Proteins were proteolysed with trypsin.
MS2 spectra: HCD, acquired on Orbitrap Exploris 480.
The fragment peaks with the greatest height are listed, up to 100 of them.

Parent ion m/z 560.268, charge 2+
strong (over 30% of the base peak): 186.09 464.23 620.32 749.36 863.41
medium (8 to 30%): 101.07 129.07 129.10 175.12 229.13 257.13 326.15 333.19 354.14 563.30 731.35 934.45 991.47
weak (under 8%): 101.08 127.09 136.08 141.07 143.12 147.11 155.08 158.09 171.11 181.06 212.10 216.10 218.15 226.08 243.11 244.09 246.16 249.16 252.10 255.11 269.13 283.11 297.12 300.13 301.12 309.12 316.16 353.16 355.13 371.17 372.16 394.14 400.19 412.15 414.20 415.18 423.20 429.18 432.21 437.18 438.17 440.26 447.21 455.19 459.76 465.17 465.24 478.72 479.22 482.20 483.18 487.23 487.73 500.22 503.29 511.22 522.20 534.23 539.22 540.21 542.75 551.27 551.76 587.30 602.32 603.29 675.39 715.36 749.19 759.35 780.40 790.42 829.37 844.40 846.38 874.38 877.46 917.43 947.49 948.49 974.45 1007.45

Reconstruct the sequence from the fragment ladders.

The precursor sits at m/z 560.268 with charge 2+, so the neutral mass is 1118.521 Da.

Series: y; read from: C-terminus; start: water plus a proton (19.018):
y1 175.12: +156.10 = R
y2 246.16: +71.04 = A
y3 333.19: +87.03 = S
y4 464.23: +131.04 = M
y5 563.30: +99.07 = V
y6 620.32: +57.02 = G
y7 749.36: +129.04 = E
y8 863.41: +114.05 = N
y9 934.45: +71.04 = A
y10 991.47: +57.02 = G
MH+ - last y ion: 128.06 = possibly Q, or A + G (order not shown)

b ladder as read from the N-terminus, with a proton (1.007) as the base:
b? 129.07: +128.06 = possibly Q, or A + G (order not shown)
b? 186.09: +57.02 = G
b? 257.13: +71.04 = A
b? 371.17: +114.04 = N
b? 500.22: +129.05 = E
b? 874.38: +374.16 = a gap, left open
Last b ion to whole peptide (MH+, less water): 227.14 = possibly A + R, or L/I + N, or Q + V (order not shown)

Combined: [128.06 Da]GANEGVMSAR. These steps give only the mass of each gap.

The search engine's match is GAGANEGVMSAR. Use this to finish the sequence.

- GA: calculated 128.059, observed 128.06
Its calculated mass is 1118.514 Da, and the precursor gives 1118.521.

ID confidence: almost certain
Annotation: y1 175.12, y2 246.16, y3 333.19, y4 464.23, y5 563.30, y6 620.32, y7 749.36, y8 863.41, y8++ 432.21, y9 934.45, y10 991.47, b2 129.07, b3 186.09, b4 257.13, b5 371.17, b6 500.22, b10 874.38, y2-NH3 229.13, y3-NH3 316.16, y4-NH3 447.21, y6-H2O 602.32, y6-NH3 603.29, y7-H2O 731.35, y8-NH3 846.38, y8-H2O++ 423.20, y10-NH3 974.45, y10-H2O++ 487.23, y10-NH3++ 487.73, b5-H2O 353.16, b5-NH3 354.14, b6-H2O 482.20, b7-H2O 539.22, b7-NH3 540.21, a2 101.07, a3 158.09, parent-H2O++ 551.27, int(NE-CO) 216.10, int(NE-H2O) 226.08, int(GAN) 243.11, int(NE) 244.09, int(NEG-H2O) 283.11, int(NEG) 301.12, int(GANE) 372.16, int(NEGV) 400.19
Another precursor seems to contribute: LYEQM[Oxidation]PAPR (2+, m/z 560.78): y4 440.26, y5 587.30, y6 715.36, y7 844.40